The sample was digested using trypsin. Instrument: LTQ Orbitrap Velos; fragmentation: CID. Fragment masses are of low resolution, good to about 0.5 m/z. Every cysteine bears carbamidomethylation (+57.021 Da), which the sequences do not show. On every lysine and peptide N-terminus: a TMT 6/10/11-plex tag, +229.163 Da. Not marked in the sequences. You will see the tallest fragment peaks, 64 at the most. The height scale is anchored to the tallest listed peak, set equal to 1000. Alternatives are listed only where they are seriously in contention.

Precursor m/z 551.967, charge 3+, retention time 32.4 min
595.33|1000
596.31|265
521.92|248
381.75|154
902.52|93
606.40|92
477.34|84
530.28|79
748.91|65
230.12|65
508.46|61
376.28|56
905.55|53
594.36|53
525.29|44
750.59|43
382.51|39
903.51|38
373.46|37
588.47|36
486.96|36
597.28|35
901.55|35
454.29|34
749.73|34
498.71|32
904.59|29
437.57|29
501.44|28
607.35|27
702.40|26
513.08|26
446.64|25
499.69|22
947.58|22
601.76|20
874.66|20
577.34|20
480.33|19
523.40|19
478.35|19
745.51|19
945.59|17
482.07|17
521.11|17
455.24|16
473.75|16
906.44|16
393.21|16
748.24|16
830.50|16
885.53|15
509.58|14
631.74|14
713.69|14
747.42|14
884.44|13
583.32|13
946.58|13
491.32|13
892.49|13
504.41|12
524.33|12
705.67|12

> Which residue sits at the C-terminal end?
That is lysine (K).

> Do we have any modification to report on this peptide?
Nope.

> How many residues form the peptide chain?
The peptide has 10 residues.

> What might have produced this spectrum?
1) YSDPAERETK | 99%

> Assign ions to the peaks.
b(3) 595.33, b(3) isotope 596.31, y(4)^2+ 381.75, y(3) 606.40, y(2) 477.34, y(7)^2+ 530.28, y(1) 376.28, y(3) isotope 607.35, b(3)-18 577.34, y(2) isotope 478.35

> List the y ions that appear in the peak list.
y1, y2, y3, y4 and y7.

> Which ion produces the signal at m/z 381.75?
That peak, m/z 381.75, is y(4)^2+: the last 4 residues (RETK), charge 2+.

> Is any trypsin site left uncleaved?
No cut occurred after R7, so the count is 1.

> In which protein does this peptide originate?
Plastid light harvesting protein (PCAL00307_LOCUS15333, A0A6S8W9B6), residues 159 to 168.